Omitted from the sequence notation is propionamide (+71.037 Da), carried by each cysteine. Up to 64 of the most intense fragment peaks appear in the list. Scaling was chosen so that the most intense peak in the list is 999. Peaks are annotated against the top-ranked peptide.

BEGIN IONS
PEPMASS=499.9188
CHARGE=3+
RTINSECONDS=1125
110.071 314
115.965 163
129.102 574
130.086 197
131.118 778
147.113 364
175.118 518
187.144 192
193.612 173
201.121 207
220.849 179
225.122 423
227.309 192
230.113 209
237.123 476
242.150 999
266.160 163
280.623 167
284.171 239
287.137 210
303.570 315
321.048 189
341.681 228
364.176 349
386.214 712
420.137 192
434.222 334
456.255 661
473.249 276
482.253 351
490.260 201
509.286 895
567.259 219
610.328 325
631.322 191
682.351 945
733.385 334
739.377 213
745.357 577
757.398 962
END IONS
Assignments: y1 = 175.118; y4++ = 193.612; y5++ = 237.123; b6++ = 341.681; y9-H2O++ = 364.176; y4 = 386.214; b9++ = 434.222; b4 = 456.255; y5 = 473.249; y7 = 631.322; b6 = 682.351; y9 = 745.357
Best match: RLDAPEAGGGTSPGGR
Probability correct: 90%
Mods: none
Elemental formula: C60H100N22O23
Theoretical neutral mass: 1496.7332 Da
Error: +0.9 ppm
Matched intensity: 36%
Cleavages seen: 7 of 15
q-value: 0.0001
Taxon: Bos taurus
Precursor neutral mass: 1496.735 Da

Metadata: Organism of origin: Bos taurus. Conditions of this sample: strain: German Holstein; material: kidney cortex and medulla; medium: total mixed ration, 15% crude protein. Proteolysis was carried out with trypsin. Mass spectrometer: Q Exactive HF.